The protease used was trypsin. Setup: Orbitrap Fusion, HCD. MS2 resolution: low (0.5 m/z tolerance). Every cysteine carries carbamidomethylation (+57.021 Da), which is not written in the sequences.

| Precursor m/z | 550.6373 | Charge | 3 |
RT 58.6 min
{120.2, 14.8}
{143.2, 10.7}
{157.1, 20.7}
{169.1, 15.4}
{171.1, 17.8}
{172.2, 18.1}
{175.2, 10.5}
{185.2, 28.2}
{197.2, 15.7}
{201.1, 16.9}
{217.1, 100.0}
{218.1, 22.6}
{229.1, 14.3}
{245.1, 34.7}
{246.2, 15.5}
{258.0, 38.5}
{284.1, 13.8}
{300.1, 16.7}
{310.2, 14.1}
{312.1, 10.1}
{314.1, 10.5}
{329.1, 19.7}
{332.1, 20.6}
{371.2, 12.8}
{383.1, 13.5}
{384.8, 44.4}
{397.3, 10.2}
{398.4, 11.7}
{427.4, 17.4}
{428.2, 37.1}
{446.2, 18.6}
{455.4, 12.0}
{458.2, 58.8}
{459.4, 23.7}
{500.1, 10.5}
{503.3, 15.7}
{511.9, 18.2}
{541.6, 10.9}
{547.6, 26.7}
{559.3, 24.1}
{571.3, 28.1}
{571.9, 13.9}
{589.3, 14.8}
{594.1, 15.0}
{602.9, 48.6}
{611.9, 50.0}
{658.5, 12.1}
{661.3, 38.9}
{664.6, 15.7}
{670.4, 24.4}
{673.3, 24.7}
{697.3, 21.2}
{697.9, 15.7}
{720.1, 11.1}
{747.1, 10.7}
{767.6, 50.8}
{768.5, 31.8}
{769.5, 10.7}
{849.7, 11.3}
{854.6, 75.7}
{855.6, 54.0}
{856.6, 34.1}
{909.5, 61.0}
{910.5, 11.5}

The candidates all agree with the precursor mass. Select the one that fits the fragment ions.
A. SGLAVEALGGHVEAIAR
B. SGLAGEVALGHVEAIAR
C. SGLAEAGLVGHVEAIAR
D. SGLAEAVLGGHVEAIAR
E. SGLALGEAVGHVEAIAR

SGLAVEALGGHVEAIAR, choice A. For the b and y ions, the match counts are 16 for A, 10 for B, 11 for C, 14 for D and 11 for E.

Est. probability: 0.99
Assigned peaks:
  175.2 y1+
  559.3 y5+
  658.5 y6+
  398.4 y7++
  909.5 y9+
  455.4 y9++
  511.9 y10++
  547.6 y11++
  611.9 y12++
  661.3 y13++
  697.3 y14++
  258.0 b3+
  329.1 b4+
  371.2 b8++
  157.1 y1-H2O+
  229.1 y2-NH3+
  428.2 b5+ or b10++
  910.5 y9+ 13C